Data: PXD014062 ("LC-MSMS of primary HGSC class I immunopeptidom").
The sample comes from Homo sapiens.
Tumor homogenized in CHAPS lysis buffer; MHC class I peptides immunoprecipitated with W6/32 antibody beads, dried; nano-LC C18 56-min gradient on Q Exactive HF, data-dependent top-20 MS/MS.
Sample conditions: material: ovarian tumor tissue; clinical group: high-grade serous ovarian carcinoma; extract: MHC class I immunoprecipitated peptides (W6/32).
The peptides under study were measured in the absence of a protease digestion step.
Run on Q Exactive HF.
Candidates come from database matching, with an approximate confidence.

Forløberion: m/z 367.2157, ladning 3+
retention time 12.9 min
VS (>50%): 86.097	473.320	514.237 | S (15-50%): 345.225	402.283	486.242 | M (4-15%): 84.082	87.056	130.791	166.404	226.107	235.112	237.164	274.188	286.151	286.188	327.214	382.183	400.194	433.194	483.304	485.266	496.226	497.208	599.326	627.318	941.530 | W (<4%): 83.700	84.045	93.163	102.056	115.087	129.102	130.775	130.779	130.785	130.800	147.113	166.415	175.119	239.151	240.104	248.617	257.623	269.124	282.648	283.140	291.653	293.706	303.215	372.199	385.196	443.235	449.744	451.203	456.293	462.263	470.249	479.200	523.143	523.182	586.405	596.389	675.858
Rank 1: ERNNIAVRK [firm]
Calculated mass: 1098.6258 Da
Mass error: -0.5 ppm
Matched intensity: 74%
Backbone bonds with an ion: 7 of 8
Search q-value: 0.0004
Stretches of unproven order: E1-R2
Assignments:
514.237: b4
473.320: y4
86.097: L/I immonium
402.283: y3
486.242: a4
599.326: a5
400.194: b3
497.208: b4-17
496.226: b4-18
382.183: b3-18
84.082: K-17 immonium
627.318: b5
327.214: internal AVR
87.056: N immonium
237.164: y4^2
286.188: y2-17
286.151: b2
129.102: y1-18
385.196: internal RNN
456.293: y4-17
293.706: y5^2
147.113: y1
372.199: a3
84.045: E-18 immonium
248.617: b4-18^2
303.215: y2
102.056: a1
586.405: y5
269.124: b2-17
257.623: b4^2